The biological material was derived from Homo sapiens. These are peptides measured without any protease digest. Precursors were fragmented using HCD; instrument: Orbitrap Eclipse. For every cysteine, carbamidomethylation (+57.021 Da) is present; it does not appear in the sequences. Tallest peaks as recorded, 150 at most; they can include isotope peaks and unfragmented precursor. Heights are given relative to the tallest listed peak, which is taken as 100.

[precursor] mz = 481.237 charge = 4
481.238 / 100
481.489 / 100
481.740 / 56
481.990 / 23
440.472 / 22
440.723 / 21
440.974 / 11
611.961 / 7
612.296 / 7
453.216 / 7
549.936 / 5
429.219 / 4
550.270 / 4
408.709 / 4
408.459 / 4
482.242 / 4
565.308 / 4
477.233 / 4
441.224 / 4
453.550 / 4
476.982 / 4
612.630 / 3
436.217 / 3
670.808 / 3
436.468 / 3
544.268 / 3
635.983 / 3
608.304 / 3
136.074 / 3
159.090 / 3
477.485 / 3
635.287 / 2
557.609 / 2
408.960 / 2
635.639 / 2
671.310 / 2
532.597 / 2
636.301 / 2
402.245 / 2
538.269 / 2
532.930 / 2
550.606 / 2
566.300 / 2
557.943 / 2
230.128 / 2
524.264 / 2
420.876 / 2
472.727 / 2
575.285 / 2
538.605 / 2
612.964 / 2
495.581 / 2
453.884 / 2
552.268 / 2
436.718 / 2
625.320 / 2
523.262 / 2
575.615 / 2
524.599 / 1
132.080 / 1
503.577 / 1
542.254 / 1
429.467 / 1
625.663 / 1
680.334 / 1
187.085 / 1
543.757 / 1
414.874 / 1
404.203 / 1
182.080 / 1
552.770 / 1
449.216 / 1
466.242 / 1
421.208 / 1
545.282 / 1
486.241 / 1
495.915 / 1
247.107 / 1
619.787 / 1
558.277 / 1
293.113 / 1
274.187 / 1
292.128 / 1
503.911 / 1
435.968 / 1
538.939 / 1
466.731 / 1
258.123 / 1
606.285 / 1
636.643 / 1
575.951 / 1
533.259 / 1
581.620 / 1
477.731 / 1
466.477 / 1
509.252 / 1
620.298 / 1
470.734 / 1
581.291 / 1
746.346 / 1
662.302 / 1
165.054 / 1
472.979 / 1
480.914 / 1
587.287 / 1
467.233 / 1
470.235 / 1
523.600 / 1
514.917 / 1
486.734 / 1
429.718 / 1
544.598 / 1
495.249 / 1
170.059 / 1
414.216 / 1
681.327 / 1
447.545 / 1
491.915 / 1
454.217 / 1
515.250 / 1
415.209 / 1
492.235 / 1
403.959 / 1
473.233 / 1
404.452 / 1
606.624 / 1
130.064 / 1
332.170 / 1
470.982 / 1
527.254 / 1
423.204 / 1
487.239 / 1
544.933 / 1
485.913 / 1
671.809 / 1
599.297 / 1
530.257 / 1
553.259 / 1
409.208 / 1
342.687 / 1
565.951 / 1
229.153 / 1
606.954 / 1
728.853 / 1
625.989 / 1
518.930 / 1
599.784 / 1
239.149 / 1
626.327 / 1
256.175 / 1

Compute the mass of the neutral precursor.
Neutral mass = 4 × (m/z − 1.00728) = 1920.919 Da.

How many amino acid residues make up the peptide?
Its length is 14 residues.

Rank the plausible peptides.
AWRNRCQNRDVRQY, firm, 99%

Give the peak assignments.
136.07: immonium Y | 159.09: immonium W | 182.08: y1 | 230.13: a2 | 258.12: b2 | 292.13: y2-H2O | 293.11: y2-NH3 | 342.69: b5++ | 414.87: b9+++ | 415.21: b9+++ isotope | 449.22: y3-NH3 | 453.22: b10+++ | 453.55: b10+++ isotope | 453.88: b10+++ 2nd isotope | 454.22: b10+++ 3rd isotope | 466.24: y3 | 466.73: y7-H2O++ | 467.23: y7-H2O++ isotope | 476.98: parent-NH3++++ | 477.23: parent-NH3++++ isotope | 477.49: parent-NH3++++ 2nd isotope | 481.24: parent++++ | 481.49: parent++++ isotope | 481.74: parent++++ 2nd isotope | 481.99: parent++++ 3rd isotope | 486.24: b11+++ | 486.73: b7++ | 487.24: b7++ isotope | 503.58: y11+++ | 503.91: y11+++ isotope | 538.27: b12+++ | 538.61: b12+++ isotope | 538.94: b12+++ 2nd isotope | 543.76: b8++ | 565.31: y4 | 587.29: int. RNRC | 619.79: y9++ | 670.81: b10-NH3++ | 671.31: b10-NH3++ isotope | 671.81: b10-NH3++ 2nd isotope | 680.33: y5 | 728.85: b11++ | 746.35: y11-NH3++

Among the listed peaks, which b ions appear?
b2, b5, b7, b8, b9, b10, b11 and b12.

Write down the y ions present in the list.
y1, y3, y4, y5, y9 and y11.

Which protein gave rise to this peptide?
Lysozyme C (LYZ, P61626), residues 129 to 142.

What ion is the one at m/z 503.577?
The signal at m/z 503.577 corresponds to y11+++, namely the last 11 residues (NRCQNRDVRQY), charge 3+.